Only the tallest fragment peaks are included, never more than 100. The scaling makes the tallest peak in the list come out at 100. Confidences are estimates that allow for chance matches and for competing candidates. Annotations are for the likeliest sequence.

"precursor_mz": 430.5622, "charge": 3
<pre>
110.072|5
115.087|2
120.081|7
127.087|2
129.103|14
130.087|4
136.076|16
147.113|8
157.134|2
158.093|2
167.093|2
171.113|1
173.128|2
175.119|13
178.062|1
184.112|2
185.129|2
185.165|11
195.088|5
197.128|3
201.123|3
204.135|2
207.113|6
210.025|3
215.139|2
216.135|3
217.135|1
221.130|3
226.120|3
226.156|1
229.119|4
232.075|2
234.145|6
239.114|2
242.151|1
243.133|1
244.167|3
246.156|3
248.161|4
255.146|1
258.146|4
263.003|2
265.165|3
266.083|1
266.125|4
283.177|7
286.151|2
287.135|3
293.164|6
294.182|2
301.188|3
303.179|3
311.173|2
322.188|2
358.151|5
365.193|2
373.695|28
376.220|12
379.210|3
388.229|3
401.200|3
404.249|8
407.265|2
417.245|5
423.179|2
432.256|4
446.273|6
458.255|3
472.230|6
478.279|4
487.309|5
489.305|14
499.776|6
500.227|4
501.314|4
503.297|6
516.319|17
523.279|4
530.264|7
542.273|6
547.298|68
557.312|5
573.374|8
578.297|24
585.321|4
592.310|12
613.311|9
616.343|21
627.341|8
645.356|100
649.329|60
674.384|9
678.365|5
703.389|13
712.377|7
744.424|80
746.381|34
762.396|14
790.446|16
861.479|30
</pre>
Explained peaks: [(861.479, "y8"), (578.297, "y5"), (790.446, "y7"), (136.076, "immonium Y"), (129.103, "y1-H2O"), (613.311, "b6"), (404.249, "y4"), (147.113, "y1"), (712.377, "b7"), (234.145, "y2"), (207.113, "a2"), (499.776, "y9++"), (472.230, "b9++"), (110.072, "immonium H"), (500.227, "b5"), (130.087, "y1-NH3"), (216.135, "y2-H2O")]
Proposed sequence: AYGHALVC(+71.04)GLSK (0.90)
Modifications: propionamide on C8 | Formula: C57H92N16O16S | Calculated mass: 1288.6598 Da | Mass error: +3.9 ppm | Share of listed intensity explained: 19% | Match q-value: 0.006 | From protein: 60S ribosomal protein L27 (PPAR00522_LOCUS6452, A0A7S0YD97) | Position in protein: 36-47 | Order not fixed by the main ion series: A1-G3

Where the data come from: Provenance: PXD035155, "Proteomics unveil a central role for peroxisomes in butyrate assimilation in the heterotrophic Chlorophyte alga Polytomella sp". Sampled organism(s): Polytomella sp. SAG 198.80. Recorded for this sample: strain: SAG 198.80; material: cells; medium: HAP medium with acetate (1 gC/L); time: exponential growth phase. Proteolysis was carried out with trypsin. Which instrument? Q Exactive HF.